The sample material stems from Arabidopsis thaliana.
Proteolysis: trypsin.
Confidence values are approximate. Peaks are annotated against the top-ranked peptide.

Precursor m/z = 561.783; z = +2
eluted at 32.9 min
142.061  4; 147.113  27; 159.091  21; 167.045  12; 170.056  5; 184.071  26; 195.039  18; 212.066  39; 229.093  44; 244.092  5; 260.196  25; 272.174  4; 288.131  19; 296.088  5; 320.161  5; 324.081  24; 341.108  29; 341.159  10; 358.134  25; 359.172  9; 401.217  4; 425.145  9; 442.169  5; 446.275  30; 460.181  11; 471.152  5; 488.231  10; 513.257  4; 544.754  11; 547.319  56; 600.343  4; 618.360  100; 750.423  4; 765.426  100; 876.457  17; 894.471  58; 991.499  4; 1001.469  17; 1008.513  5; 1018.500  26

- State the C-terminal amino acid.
  Lysine [K].

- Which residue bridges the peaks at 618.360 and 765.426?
  The spacing comes out at 147.066. That corresponds to phenylalanine (F), residue mass 147.068.

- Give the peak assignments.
  y1 147.11
Imm-W 159.09
b2-NH3 212.07
b2 229.09
NE internal 244.09
y2 260.20
TW internal 288.13
FAT internal 320.16
b3-NH3 341.11
ATW-H2O internal 341.16
b3 358.13
ATW internal 359.17
TWL internal 401.22
y3 446.28
y4 547.32
y5-H2O 600.34
y5 618.36
y6 765.43
y7-H2O 876.46
y7 894.47
y8 1008.51

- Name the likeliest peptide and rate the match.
  NNEFATWLK
Estimated confidence: 99%

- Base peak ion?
  m/z 765.426 = y6; the last 6 residues (FATWLK), charge 1+.